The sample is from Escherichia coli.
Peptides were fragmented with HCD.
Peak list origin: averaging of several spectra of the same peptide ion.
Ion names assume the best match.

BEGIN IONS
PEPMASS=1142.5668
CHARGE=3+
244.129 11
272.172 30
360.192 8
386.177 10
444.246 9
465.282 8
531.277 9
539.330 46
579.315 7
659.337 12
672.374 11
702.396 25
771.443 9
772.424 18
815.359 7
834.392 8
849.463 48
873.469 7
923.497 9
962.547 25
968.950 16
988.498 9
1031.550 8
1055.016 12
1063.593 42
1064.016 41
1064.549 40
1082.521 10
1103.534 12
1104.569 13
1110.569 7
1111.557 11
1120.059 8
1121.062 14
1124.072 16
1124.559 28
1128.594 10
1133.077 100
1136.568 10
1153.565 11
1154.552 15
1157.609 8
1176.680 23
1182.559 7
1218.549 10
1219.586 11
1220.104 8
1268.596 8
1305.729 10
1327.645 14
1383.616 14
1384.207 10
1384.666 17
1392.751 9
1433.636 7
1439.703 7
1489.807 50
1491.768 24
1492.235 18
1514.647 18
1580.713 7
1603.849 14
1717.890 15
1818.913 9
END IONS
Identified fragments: 244.129 (DK internal) | 272.172 (y2) | 444.246 (b4) | 531.277 (b5) | 539.330 (y5) | 659.337 (b6) | 702.396 (y6) | 772.424 (b7) | 849.463 (y7) | 873.469 (b8) | 923.497 (y16++) | 962.547 (y8) | 968.950 (b17++) | 988.498 (b9) | 1063.593 (y9) | 1103.534 (b10) | 1104.569 (y19++) | 1136.568 (parent-H2O+++) | 1153.565 (y20-NH3++) | 1176.680 (y10) | 1218.549 (b11) | 1268.596 (y22-NH3++) | 1305.729 (y11) | 1327.645 (y23++) | 1392.751 (y12) | 1433.636 (b13) | 1439.703 (y25-NH3++) | 1489.807 (y13) | 1580.713 (b14) | 1603.849 (y14) | 1717.890 (y15)
Best match: LSDKSQLTDDDSQFKNNPSELTIFYPAVPR, 0.99
Mods: none
Elemental formula: C151H233N39O52
Share of listed intensity explained: 50%
Cleavages seen: 22 of 29
Protein match: Putative glycosyltransferase WbbK (wbbK, P37751)
Position in protein: 179-208
Species: Escherichia coli
Residues whose order the peaks leave open: L1-K4, S12-Q13, P26-V28, P29-R30